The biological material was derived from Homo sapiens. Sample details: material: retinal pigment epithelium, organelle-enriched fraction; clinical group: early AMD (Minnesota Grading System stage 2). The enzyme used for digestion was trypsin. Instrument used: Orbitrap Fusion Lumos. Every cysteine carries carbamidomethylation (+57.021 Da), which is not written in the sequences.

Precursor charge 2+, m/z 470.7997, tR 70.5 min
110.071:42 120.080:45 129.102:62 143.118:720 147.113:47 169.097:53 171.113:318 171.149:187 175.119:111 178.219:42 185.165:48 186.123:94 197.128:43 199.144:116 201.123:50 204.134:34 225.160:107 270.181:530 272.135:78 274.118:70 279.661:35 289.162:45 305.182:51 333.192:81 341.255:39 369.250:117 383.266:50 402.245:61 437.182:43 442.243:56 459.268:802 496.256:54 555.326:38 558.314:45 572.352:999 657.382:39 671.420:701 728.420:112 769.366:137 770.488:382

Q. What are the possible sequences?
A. GIVVLGINR
Confidence in the match: confident, 99%

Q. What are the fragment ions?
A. {"572.352": "y5", "459.268": "y4", "143.118": "a2", "671.420": "y6", "270.181": "b3", "770.488": "y7", "171.113": "b2", "171.149": "VV-28 internal", "369.250": "b4", "199.144": "VV internal", "175.119": "y1", "272.135": "y2-17", "402.245": "y3", "442.243": "y4-17", "383.266": "VLGI internal", "289.162": "y2", "341.255": "a4", "555.326": "y5-17"}

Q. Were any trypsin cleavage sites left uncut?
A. No missed cleavages.

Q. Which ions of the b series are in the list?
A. b2, b3 and b4.

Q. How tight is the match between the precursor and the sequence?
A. m/z calculated: 470.8006. Resulting error: -1.8 ppm.